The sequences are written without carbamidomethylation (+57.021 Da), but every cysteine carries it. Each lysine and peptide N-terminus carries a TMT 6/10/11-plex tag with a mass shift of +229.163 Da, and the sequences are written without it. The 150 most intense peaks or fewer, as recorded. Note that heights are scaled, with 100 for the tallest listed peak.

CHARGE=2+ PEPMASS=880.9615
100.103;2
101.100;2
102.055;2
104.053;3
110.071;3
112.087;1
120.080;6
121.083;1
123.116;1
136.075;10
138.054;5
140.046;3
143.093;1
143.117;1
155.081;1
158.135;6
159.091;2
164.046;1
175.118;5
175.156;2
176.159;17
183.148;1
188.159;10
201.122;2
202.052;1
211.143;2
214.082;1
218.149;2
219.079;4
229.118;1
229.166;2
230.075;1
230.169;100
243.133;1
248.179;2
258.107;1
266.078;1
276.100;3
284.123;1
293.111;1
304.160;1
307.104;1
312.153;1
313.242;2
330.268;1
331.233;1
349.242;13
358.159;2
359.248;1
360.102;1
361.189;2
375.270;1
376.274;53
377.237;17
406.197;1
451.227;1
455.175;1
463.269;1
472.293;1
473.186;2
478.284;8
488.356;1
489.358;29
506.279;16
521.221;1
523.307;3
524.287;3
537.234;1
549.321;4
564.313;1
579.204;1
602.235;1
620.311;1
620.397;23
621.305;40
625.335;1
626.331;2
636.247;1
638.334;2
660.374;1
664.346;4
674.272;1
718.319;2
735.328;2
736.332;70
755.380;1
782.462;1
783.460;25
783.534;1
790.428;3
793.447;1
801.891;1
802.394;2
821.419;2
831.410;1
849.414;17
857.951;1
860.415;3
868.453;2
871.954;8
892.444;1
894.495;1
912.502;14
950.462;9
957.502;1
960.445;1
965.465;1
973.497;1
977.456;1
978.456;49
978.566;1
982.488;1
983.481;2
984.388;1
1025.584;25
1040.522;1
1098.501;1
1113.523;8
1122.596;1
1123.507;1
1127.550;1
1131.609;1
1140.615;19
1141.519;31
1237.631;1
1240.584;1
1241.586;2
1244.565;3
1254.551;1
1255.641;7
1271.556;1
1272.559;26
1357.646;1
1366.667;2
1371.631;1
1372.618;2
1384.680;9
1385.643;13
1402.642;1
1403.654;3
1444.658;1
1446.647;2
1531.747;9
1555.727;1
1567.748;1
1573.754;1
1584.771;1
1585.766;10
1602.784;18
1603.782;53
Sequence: FEDDLEYMLK, 0.99
Modified residues: only the fixed ones
Chemical formula: C75[13C]8H127N13[15N]2O24S
Monoisotopic mass: 1759.9108 Da
Share of listed intensity explained: 72%
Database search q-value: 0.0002
Source protein: Transporter (NEMVEDRAFT_v1g79255, A7REU2)
Measured neutral mass: 1759.908 Da
Order not shown by the fragments: none
Identified fragments:
- E immonium, 102.055
- M immonium, 104.053
- F immonium, 120.080
- F immonium M+1, 121.083
- Y immonium, 136.075
- internal-DL-CO, 201.122
- internal-DL, 229.118
- whole tag, 230.169
- internal-LE, 243.133
- internal-EY, 293.111
- a1, 349.242
- internal-DLE, 358.159
- y1-NH3, 359.248
- internal-EDD, 360.102
- y1, 376.274
- b1, 377.237
- internal-LEY, 406.197
- internal-EDDL, 473.186
- a2, 478.284
- y2, 489.358
- b2, 506.279
- internal-DLEY, 521.221
- internal-LEYM, 537.234
- y3, 620.397
- b3, 621.305
- b4-H2O, 718.319
- b4, 736.332
- y4, 783.460
- a5, 821.419
- b5-H2O, 831.410
- b5, 849.414
- precursor-H2O++, 871.954
- y5-H2O, 894.495
- y5, 912.502
- a6, 950.462
- b6-H2O, 960.445
- b6, 978.456
- y6, 1025.584
- a7, 1113.523
- y7-H2O, 1122.596
- b7-H2O, 1123.507
- y7, 1140.615
- b7, 1141.519
- y8-H2O, 1237.631
- a8, 1244.565
- b8-H2O, 1254.551
- y8, 1255.641
- b8, 1272.559
- a9, 1357.646
- y9-H2O, 1366.667
- y9, 1384.680
- b9, 1385.643

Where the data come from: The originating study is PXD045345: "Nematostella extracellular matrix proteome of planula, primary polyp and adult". In terms of species, the sample is from Nematostella vectensis. Enzyme: trypsin. Instrument | Q Exactive.